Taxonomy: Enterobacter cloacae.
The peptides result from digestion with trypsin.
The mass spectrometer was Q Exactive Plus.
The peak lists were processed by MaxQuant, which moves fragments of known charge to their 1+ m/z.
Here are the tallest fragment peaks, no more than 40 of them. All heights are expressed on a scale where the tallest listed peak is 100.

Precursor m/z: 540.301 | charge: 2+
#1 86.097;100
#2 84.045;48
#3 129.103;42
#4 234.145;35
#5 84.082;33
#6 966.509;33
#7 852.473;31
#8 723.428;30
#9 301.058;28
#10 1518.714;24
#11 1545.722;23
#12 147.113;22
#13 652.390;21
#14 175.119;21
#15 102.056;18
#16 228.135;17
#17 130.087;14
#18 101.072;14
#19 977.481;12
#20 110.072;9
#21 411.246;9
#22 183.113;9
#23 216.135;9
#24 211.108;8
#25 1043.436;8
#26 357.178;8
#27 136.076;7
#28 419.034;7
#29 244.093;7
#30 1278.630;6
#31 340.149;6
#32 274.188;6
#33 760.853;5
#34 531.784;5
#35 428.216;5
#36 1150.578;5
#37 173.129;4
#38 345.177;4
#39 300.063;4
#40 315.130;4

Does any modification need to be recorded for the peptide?
Negative.

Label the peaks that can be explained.
175.12 -> y1; 274.19 -> y2; 411.25 -> y3; 652.39 -> y5; 723.43 -> y6; 852.47 -> y7; 966.51 -> y8; 228.14 -> b2; 357.18 -> b3; 428.22 -> b4; 211.11 -> b2-NH3; 340.15 -> b3-NH3; 531.78 -> precursor-NH3^2; 244.09 -> internal-NE; 315.13 -> internal-NEA; 84.05 -> immonium E-H2O; 86.10 -> immonium L/I; 101.07 -> immonium Q; 102.06 -> immonium E; 110.07 -> immonium H

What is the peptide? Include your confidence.
INEAIQHVR
Match confidence: 99%

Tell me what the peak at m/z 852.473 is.
The signal at m/z 852.473 corresponds to y7, namely the last 7 residues (EAIQHVR), charge 1+.

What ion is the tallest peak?
The ion observed at m/z 86.097 is immonium L/I. It represents the immonium ion of leucine or isoleucine.

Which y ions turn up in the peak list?
y1, y2, y3, y5, y6, y7 and y8.